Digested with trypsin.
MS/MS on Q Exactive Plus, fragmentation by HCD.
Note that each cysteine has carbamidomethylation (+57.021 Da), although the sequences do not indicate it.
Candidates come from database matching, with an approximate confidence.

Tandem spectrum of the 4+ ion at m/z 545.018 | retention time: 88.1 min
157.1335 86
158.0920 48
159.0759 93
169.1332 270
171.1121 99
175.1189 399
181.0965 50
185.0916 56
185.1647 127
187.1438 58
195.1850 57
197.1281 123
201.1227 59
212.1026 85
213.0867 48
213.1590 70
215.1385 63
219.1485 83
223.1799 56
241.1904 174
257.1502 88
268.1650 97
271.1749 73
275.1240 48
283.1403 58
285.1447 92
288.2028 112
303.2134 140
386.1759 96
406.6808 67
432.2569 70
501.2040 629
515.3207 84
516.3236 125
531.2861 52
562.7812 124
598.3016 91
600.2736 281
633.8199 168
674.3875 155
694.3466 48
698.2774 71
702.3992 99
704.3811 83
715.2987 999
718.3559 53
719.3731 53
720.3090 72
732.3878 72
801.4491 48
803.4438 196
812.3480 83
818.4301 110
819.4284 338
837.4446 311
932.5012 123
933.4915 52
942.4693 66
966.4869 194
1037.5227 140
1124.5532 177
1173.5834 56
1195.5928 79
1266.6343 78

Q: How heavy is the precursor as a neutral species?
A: That works out to 2176.043 Da: (m/z − 1.00728) × 4.

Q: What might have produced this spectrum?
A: RNDDVDPVAASAEYELEKR [99%]

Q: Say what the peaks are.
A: {"b6": 715.2987, "b4": 501.2040, "y1": 175.1189, "y6-18": 819.4284, "y6": 837.4446, "b5": 600.2736, "int. PV-28": 169.1332, "y7": 966.4869, "y9": 1124.5532, "y11(2+)": 633.8199, "y5": 674.3875, "y2": 303.2134, "y8": 1037.5227, "y9(2+)": 562.7812, "int. PV": 197.1281, "int. VA": 171.1121, "int. PVA": 268.1650, "b3": 386.1759, "int. AS": 159.0759, "y10(2+)": 598.3016, "b7": 812.3480, "y10": 1195.5928, "y11": 1266.6343, "b6-17": 698.2774, "y3": 432.2569, "b7(2+)": 406.6808, "int. DP-28": 185.0916, "y1-17": 158.0920, "int. DP": 213.0867}